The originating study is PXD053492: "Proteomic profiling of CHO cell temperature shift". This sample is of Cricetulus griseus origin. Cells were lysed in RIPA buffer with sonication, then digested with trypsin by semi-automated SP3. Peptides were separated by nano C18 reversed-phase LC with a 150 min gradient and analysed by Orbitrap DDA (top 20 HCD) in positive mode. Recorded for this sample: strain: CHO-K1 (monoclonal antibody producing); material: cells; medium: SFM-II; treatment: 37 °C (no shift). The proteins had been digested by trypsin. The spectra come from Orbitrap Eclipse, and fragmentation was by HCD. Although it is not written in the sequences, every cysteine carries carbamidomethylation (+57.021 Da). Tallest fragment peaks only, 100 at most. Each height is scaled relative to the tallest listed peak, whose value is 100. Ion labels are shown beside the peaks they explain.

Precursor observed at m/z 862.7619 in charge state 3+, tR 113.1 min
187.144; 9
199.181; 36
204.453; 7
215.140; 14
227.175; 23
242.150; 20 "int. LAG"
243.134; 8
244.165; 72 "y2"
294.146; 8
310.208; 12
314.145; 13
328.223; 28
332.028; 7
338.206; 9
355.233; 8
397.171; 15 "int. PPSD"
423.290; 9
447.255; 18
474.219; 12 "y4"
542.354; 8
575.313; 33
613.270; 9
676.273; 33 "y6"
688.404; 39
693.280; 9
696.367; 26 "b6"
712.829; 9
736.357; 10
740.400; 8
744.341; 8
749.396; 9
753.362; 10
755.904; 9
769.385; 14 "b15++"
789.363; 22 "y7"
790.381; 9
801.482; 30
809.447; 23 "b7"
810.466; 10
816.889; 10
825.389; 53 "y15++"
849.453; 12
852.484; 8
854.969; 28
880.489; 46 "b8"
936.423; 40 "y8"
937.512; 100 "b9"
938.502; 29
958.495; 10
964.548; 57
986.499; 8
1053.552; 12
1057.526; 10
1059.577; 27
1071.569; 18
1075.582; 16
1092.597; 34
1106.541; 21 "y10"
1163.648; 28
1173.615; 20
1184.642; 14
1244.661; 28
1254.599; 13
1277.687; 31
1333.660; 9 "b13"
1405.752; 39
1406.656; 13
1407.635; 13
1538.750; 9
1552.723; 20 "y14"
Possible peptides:
  ERIPEALAGPPSDFGLFLSDDDPK: high, 99%
Formula: C116H176N28O39
Share of listed intensity explained: 37%
From protein: Talin 1 (Tln1, A0A8C2MVT2)
Protein positions: 34-57
Taxon: Cricetulus griseus
Residues whose order the peaks leave open: E1-A6, P11-D13, S19-D20, P23-K24